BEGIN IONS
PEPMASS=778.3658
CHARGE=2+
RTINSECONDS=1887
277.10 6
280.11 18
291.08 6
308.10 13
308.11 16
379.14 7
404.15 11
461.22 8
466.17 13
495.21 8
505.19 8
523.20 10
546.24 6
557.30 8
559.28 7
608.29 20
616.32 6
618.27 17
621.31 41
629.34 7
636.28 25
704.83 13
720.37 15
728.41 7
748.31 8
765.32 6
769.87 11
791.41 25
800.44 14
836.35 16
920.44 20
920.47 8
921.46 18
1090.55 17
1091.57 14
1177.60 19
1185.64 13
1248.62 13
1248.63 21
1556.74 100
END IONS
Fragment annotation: y6 = 621.31, y7 +V = 720.37, y8 +A = 791.41, y9 +E = 920.44, y11 +GL = 1090.55, y12 +S = 1177.60, y13 +A = 1248.62, y14²⁺ +C[+57.0215] = 704.83, b2 +FC[+57.0215] = 308.11, b3 +A = 379.14, b4 +S = 466.17, b5 +G = 523.20, b6 +L = 636.28, b7 +E = 765.32, b8 +A = 836.35, y6-CH4SO = 557.30, b5-H2O = 505.19, b6-H2O = 618.27, a2 = 280.11, a6 = 608.29
Top hit: FC[+57.0215]ASGLEAVNM[+15.9949]AAAK (firm)
Monoisotopic mass: 1554.7170 Da | Matched intensity: 53% | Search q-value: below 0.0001 | From protein: 3-ketoacyl-CoA thiolase (CCNA_00075, A0A0H3C565) | Position in protein: 90-104 | Protein's organism: Caulobacter vibrioides | Observed mass: 1554.717 Da | Order taken from the database: N10-K15

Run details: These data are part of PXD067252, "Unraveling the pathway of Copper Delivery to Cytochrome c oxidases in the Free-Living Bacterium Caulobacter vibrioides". The biological material was derived from Caulobacter vibrioides NA1000. Sample details: strain: NA1000; material: whole cells. The peptides come from proteins digested with trypsin. These spectra were measured on timsTOF Pro.